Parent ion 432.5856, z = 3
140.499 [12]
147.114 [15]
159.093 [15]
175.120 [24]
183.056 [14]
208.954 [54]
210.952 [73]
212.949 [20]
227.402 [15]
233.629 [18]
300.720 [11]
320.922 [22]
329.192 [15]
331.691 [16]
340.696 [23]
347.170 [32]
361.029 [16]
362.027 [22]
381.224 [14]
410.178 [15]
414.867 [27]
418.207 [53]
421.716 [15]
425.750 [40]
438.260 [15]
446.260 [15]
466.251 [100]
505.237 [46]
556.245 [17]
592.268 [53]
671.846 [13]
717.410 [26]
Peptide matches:
1. RTAHITVAVAEK (99%)
Modifications: none; Calculated monoisotopic mass: 1294.7357 Da; Error: -0.6 ppm; Share of listed intensity explained: 34%; Cleavages seen: 6 of 11; Protein match: Large ribosomal subunit protein uL22 (rplV, Q04MN1); Residues: 103-114; Protein's organism: Streptococcus pneumoniae; Neutral mass: 1294.735 Da; Residues the ladder does not order: R1-A3, V7-A8, V9-E11
Matched peaks: 466.251 (b4), 425.750 (b8++), 717.410 (y7), 340.696 (b6++), 233.629 (b4++), 331.691 (b6-H2O++), 147.114 (y1), 329.192 (b3), 446.260 (y4), 438.260 (a4), 381.224 (b7-H2O++)

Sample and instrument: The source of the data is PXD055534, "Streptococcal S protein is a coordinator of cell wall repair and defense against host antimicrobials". Organism: Streptococcus pneumoniae D39. The sample: strain: D39; material: cell lysate; medium: C+Y medium; time: exponential phase (OD600 0.2); extract: GFP-Trap pull-down. Protease for the digest: trypsin. Acquisition instrument: Orbitrap Exploris 480.